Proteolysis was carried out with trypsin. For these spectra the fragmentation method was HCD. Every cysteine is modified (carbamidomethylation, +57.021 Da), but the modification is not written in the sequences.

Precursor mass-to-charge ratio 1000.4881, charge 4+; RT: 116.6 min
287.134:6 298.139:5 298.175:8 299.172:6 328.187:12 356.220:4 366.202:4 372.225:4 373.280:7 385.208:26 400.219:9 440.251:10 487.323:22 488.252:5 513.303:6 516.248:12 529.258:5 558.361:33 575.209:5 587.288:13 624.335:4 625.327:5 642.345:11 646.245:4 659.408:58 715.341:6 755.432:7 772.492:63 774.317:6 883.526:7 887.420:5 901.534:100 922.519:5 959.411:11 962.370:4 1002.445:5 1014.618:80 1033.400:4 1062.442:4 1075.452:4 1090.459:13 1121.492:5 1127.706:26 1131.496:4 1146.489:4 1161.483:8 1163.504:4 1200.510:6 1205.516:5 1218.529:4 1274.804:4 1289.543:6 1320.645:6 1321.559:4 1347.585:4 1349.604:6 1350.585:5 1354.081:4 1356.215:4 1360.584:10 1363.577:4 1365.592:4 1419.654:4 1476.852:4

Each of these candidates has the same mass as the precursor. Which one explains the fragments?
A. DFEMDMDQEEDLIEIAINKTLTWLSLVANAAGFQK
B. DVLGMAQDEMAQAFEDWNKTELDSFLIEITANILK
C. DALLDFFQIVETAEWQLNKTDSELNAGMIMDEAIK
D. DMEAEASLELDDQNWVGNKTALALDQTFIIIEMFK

Candidate B.

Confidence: near certain
Fragment annotation: 287.13 internal-TAN, 299.17 internal-ANI, 328.19 b3, 356.22 internal-LIE, 373.28 y3, 385.21 b4, 400.22 internal-ITAN, 487.32 y4, 488.25 a5, 516.25 b5, 558.36 y5, 587.29 b6, 659.41 y6, 715.34 b7, 772.49 y7, 883.53 y8-H2O, 901.53 y8, 959.41 b9, 1014.62 y9, 1090.46 b10, 1127.71 y10, 1161.48 b11, 1205.52 b21^2+, 1289.54 b12, 1354.08 b24-H2O^2+, 1360.58 b13